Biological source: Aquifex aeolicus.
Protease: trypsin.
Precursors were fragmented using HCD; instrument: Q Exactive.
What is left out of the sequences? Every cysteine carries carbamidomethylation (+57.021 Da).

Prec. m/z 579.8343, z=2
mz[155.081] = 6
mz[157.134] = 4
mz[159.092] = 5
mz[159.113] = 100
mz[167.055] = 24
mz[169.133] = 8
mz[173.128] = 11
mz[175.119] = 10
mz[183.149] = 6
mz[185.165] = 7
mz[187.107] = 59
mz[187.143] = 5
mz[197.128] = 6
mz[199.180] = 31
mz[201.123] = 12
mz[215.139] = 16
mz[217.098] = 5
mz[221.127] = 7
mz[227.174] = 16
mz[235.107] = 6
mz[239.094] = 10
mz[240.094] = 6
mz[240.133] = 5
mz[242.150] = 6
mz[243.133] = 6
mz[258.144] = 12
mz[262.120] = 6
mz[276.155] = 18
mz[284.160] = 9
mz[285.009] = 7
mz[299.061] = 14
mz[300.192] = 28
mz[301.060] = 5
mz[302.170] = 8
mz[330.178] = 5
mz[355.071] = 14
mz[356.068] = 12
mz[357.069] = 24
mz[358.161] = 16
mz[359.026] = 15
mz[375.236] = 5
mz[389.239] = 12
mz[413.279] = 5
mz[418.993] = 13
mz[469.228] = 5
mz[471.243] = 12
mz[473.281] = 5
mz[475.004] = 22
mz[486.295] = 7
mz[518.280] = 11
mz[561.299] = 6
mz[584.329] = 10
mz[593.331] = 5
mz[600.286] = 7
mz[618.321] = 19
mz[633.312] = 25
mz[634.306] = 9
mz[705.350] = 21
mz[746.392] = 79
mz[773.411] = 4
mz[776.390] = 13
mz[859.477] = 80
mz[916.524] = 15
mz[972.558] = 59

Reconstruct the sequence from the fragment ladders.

From precursor m/z 579.8343 and charge 2+, the neutral mass comes to 1157.654 Da.

From a start of water plus a proton (19.018), the y ions read from the C-terminal end:
y2 276.155: +257.137 = a gap consistent with E + K, or R + T
y3 389.239: +113.084 = L/I
y4 518.280: +129.041 = E
y5 633.312: +115.032 = D
y6 746.392: +113.080 = L/I
y7 859.477: +113.085 = L/I
y8 972.558: +113.081 = L/I
From the last y ion up to MH+: 186.10 = a gap consistent with S + V

The b series goes from the N-terminus, and its starting value is a proton (1.007):
b2 187.107: +186.100 = a gap consistent with S + V
b3 300.192: +113.085 = L/I
b4 413.279: +113.087 = L/I

Together the steps give {186.100}LLLDEL{257.137}, with each open stretch written as its mass. Read L as L or I.

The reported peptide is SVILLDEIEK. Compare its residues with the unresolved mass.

SV weighs 186.100, for the gap of 186.100.
EK weighs 257.138, for the gap of 257.137.
Peptide mass: 1157.654 Da (calculated).

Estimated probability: 0.99
Marked peaks: 276.155 (y2) | 389.239 (y3) | 518.280 (y4) | 633.312 (y5) | 746.392 (y6) | 859.477 (y7) | 972.558 (y8) | 187.107 (b2) | 300.192 (b3) | 413.279 (b4) | 258.144 (y2-H2O) | 159.113 (a2) | 199.180 (internal IL-CO) | 215.139 (internal EI-CO) | 227.174 (internal IL) | 243.133 (internal EI) | 358.161 (internal LDE) | 471.243 (internal LLDE)